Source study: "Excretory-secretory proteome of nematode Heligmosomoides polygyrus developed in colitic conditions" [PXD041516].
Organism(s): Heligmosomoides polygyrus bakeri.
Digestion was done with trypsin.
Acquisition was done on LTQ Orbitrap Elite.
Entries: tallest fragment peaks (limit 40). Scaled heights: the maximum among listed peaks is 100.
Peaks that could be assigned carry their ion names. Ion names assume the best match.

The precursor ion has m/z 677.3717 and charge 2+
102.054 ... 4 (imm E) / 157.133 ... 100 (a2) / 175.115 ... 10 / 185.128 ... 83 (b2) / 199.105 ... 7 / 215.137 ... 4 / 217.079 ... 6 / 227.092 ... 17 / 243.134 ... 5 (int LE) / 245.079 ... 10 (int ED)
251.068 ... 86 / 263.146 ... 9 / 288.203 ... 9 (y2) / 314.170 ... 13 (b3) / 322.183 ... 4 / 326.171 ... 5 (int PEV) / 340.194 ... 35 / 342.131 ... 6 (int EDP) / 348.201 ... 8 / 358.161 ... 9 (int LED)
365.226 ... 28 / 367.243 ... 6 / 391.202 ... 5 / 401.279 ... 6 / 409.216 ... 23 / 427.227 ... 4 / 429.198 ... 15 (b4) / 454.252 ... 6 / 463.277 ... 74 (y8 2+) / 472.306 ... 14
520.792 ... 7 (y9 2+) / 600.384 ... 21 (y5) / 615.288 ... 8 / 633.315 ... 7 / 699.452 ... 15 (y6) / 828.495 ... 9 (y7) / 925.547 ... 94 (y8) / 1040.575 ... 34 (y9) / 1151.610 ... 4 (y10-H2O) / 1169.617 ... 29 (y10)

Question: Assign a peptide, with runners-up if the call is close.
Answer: ALEDPEVQAILR (prob. 99%)

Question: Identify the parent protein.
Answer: Stress-induced-phosphoprotein 1 (A0A183GEK3), residues 226 to 237 (other genes whose proteins hold it: 1).

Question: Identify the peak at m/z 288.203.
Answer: The ion at m/z 288.203 is y2, corresponding to the last 2 residues (LR), charge 1+.

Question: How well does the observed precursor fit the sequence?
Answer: With a calculated m/z of 677.3723, the error comes to -0.8 ppm.